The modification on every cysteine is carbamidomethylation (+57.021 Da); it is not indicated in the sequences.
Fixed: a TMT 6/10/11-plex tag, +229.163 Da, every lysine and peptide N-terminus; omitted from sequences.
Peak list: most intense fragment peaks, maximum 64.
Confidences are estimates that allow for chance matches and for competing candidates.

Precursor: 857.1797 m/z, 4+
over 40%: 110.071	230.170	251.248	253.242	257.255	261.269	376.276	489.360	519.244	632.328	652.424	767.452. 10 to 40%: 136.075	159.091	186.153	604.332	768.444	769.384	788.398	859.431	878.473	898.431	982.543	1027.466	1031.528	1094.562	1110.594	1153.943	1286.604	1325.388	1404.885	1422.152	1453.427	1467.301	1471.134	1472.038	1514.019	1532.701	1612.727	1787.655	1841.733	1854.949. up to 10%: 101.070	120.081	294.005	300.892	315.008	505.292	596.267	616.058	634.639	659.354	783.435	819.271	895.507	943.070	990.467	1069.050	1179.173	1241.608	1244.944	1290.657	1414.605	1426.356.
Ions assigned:
immonium Q	101.070
immonium H	110.071
immonium Y	136.075
immonium W	159.091
whole tag	230.170
y1	376.276
y2	489.360
b2	519.244
a3	604.332
b3	632.328
y3	652.424
int. GKED	659.354
y4	767.452
b4	769.384
y5	895.507
b5	898.431
y6	982.543
b6	1027.466
y7	1110.594
Best candidate: CEIHEEWAEGKEDMLQSQDYLK [99%]
PTMs: only the fixed ones
Elemental formula: C141[13C]12H236N33[15N]3O48S2
Monoisotopic mass: 3424.6888 Da
Error: +0.3 ppm
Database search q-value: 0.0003
Source protein: Actinin alpha (MGAL_10B074205, A0A8B6H3U1)
Measured neutral mass: 3424.690 Da

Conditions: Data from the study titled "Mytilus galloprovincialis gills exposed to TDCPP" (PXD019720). The material is from Mytilus galloprovincialis. Experimental condition: run type: fraction series; material: gills; mixed conditions: control, solvent control (acetone) and TDCPP 10 µg/L at 7 and 28 days; extract: high pH reversed-phase peptide fraction; fraction: fraction 4. Digestion enzyme: trypsin. The spectra were recorded on LTQ Orbitrap Elite.